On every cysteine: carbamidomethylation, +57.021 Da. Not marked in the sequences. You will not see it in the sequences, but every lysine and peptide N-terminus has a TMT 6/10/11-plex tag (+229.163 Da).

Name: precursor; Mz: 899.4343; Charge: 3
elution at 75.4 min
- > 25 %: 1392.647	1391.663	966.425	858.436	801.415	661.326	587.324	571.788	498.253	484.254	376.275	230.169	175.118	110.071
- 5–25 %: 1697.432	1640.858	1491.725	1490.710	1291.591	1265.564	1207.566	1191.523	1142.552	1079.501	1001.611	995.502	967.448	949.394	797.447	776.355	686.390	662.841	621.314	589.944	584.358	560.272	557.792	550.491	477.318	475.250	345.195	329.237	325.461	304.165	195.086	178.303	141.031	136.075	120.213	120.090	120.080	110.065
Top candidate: DLEVDGHFVTM(+15.99)QIW(+3.99)DTAGQER, fairly high
Modifications: oxidation on M11 and oxidation to kynurenine on W14
Chemical formula: C113[13C]4H179N30[15N]O40S
Bonds covered: 16 of 20
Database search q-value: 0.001
Residues the ladder does not order: L2-E3, T10-M11, A17-Q19
Fragment assignments:
immonium H	110.07
immonium F	120.08
y1	175.12
int GH	195.09
whole tag	230.17
y2	304.17
b1	345.20
b7++	498.25
y5	560.27
b8++	571.79
b3	587.32
b9++	621.31
y6	661.33
b10-H2O++	662.84
b4	686.39
y7	776.36
b5	801.42
b6	858.44
y8-NH3	949.39
y8	966.43
b7	995.50
y9	1079.50
b8	1142.55
y10	1207.57
y13-CH4SO	1490.71
y13-CH4SO 13C	1491.73

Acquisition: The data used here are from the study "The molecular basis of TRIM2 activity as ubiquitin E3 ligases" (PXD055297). The study covers Homo sapiens and Mus musculus. The sample: method: TMT isobaric labelling, high pH reversed-phase fractionation, nanoLC-MS/MS DDA; fraction: fraction 11. Protein cleavage by trypsin. The experiment used HCD for fragmentation.